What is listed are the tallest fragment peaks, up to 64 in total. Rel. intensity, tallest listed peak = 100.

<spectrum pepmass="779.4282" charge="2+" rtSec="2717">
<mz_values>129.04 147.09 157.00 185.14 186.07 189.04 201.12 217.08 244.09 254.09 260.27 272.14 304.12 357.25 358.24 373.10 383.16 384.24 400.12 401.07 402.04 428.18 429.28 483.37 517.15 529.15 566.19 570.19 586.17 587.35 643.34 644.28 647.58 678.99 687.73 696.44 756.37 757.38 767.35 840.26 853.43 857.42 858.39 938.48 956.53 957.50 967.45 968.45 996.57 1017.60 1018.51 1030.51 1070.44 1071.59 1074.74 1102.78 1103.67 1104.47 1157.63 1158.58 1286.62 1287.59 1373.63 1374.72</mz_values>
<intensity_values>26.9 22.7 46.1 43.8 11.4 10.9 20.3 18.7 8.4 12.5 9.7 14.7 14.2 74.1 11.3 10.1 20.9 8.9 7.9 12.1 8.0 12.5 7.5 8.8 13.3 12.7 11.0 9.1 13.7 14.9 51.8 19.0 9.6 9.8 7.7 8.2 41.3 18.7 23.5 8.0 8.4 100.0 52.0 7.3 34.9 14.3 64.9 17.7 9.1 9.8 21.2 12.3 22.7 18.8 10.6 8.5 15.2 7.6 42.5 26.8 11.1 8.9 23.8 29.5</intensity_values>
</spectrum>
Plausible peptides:
  ALSESNVTLGGTAPIK	confident, 99%
Modifications: none
Precursor error: +0.6 ppm
Bond coverage: 14 of 15
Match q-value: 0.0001
From protein: Transmembrane protein 214-B (XELAEV_18028412mg, A0A974HL07)
Protein positions: 28-43
Taxon: Xenopus laevis
Matched peaks: y1-H2O at 129.04, y1 at 147.09, a2 at 157.00, b2 at 185.14, a3 at 244.09, b3-H2O at 254.09, y2 at 260.27, b3 at 272.14, y3 at 357.25, y3 iso1 at 358.24, a4 at 373.10, b4-H2O at 383.16, b4 at 401.07, y4 at 428.18, y5 at 529.15, y6 at 586.17, y7 at 643.34, y7 iso1 at 644.28, y14^2 at 687.73, y8 at 756.37, y8 iso1 at 757.38, y9 at 857.42, y9 iso1 at 858.39, y10-H2O at 938.48, y10 at 956.53, y10 iso1 at 957.50, y11 at 1070.44, y11 iso1 at 1071.59, y12 at 1157.63, y12 iso1 at 1158.58, y13 at 1286.62, y13 iso1 at 1287.59, y14 at 1373.63

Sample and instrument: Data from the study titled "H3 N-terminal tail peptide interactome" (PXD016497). The sample originates from Xenopus laevis. Sample conditions: material: egg extract; extract: biotinylated H3.3 N-terminal tail peptide pull-down, streptavidin beads. The protease used was trypsin. Recorded with HCD fragmentation (instrument: Orbitrap Fusion). Fragment tolerance: 0.5 m/z.